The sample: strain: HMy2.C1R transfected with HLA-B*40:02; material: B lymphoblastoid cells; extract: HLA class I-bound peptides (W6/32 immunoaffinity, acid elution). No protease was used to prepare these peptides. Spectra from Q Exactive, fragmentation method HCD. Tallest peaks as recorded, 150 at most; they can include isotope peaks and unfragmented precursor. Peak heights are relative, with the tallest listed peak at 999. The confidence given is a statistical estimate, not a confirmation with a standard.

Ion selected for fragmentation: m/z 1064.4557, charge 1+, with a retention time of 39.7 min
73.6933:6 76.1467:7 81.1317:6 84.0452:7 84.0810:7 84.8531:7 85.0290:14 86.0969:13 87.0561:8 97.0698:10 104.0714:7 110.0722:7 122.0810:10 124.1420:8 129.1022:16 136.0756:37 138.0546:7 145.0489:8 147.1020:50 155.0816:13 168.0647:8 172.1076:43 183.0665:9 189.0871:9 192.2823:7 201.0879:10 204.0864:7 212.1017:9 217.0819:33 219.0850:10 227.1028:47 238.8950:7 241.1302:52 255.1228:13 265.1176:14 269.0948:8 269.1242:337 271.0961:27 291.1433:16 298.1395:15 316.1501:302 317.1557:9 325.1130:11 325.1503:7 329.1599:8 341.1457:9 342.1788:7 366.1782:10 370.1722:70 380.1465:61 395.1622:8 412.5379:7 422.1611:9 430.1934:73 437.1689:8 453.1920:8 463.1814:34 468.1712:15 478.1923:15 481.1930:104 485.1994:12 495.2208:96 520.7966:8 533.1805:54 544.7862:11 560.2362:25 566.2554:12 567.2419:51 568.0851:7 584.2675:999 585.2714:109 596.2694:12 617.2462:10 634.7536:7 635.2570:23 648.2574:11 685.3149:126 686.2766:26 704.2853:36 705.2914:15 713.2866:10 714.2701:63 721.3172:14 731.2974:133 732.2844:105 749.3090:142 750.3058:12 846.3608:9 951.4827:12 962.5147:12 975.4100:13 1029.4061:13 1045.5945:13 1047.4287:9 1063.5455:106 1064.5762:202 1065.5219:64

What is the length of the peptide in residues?
10 amino acid residues.

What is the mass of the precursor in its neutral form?
1063.448 Da, where the mass equals 1 times (m/z − 1.00728).

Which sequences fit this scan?
1. SEYTPGNPEA [secure]

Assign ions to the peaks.
immonium E-H2O	84.0452
immonium N	87.0561
immonium Y	136.0756
int PG	155.0816
a(2)	189.0871
y(2)-H2O	201.0879
int NP	212.1017
b(2)	217.0819
int PE	227.1028
int YT	265.1176
int PGN	269.1242
y(3)-H2O	298.1395
y(3)	316.1501
y(3) isotope	317.1557
int NPE	341.1457
int PGNP	366.1782
int TPGN	370.1722
b(3)	380.1465
y(4)	430.1934
b(4)	481.1930
int PGNPE	495.2208
b(5)-H2O	560.2362
y(6)-H2O	566.2554
y(6)-NH3	567.2419
y(6)	584.2675
y(6) isotope	585.2714
y(7)	685.3149
a(7)	721.3172
b(7)-H2O	731.2974
b(7)-NH3	732.2844
b(7)	749.3090
b(7) isotope	750.3058
b(8)	846.3608
b(9)	975.4100
p-NH3	1047.4287

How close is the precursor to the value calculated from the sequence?
Against the calculated m/z of 1064.4531, the error is +2.4 ppm.

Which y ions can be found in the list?
y3, y4, y6 and y7.

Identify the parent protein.
Probable RNA polymerase II nuclear localization protein SLC7A6OS (SLC7A6OS, Q96CW6), residues 121 to 130.